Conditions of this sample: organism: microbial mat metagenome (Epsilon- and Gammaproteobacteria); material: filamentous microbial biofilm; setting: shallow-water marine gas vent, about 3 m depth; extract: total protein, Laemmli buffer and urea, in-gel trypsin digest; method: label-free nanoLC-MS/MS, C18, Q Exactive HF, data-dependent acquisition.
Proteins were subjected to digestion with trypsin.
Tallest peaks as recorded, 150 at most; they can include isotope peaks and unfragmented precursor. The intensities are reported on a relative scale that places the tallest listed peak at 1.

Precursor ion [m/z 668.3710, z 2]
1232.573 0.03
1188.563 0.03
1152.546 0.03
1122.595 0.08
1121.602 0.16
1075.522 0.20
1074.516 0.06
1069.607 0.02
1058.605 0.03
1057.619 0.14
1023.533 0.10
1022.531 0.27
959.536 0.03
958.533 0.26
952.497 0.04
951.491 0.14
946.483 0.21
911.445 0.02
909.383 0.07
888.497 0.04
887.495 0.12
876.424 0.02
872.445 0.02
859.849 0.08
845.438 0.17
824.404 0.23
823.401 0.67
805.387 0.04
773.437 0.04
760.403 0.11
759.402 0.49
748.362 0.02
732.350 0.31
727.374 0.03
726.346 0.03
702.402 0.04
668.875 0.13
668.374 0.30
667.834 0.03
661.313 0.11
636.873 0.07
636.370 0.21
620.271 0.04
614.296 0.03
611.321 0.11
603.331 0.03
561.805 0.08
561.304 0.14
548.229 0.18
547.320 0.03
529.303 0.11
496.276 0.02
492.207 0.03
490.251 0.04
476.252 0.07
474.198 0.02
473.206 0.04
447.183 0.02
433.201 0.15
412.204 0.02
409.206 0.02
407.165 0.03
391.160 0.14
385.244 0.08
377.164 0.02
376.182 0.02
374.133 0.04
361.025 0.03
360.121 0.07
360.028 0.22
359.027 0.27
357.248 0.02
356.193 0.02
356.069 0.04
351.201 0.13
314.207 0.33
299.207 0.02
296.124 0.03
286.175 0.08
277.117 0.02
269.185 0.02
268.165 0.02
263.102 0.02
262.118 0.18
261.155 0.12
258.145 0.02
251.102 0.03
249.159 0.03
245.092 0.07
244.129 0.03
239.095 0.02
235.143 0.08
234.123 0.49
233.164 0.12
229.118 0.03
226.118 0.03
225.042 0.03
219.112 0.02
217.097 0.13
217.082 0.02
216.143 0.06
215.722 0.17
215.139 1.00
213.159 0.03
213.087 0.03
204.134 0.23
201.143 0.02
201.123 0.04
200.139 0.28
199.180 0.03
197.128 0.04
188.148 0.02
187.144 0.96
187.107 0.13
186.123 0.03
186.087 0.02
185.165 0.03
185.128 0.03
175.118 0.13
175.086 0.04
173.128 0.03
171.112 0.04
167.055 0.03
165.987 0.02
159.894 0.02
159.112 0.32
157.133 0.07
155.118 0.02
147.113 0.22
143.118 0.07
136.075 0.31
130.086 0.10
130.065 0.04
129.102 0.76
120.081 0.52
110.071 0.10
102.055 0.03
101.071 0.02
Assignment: TLVAKPDM[Oxidation]LFGK (confidence 99%)
Modifications: oxidation on M8; Chemical formula: C61H102N14O17S; Bond coverage: 10 of 11; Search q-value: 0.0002; Measured neutral mass: 1334.727 Da
Ion assignments: b2 (215.139), a2 (187.144), y1-H2O (129.102), y7 (823.401), Imm-F (120.081), y7-CH4SO (759.402), b3 (314.207), precursor++ (668.374), y9 (1022.531), y9-CH4SO (958.533), y2 (204.134), y7 isotope (824.404), y1 (147.113), precursor-CH4SO++ (636.370), y10 (1121.602), y10++ (561.304), y8 (951.491), y3 (351.201), precursor++ isotope (668.875), y2-NH3 (187.107), y8-CH4SO (887.495), y7-CH4SO isotope (760.403), y10-CH4SO++ (529.303), y5 (611.321), y9 isotope (1023.533), y1-NH3 (130.086), y10 isotope (1122.595), y10++ isotope (561.805), b4 (385.244), PDM[Oxidation] internal (360.121), precursor-CH4SO++ isotope (636.873), y8++ (476.252), b2 isotope (216.143), y8 isotope (952.497), PDM[Oxidation]LF internal (620.271), PDM[Oxidation]L internal (473.206), y7-H2O (805.387), y8-CH4SO isotope (888.497), b2-H2O (197.128), y6 (726.346), y2-H2O (186.123), y9-CH4SO isotope (959.536), y5-CH4SO (547.320), VAK internal (299.207), b8 (872.445), a4 (357.248), y7++ (412.204), a2 isotope (188.148)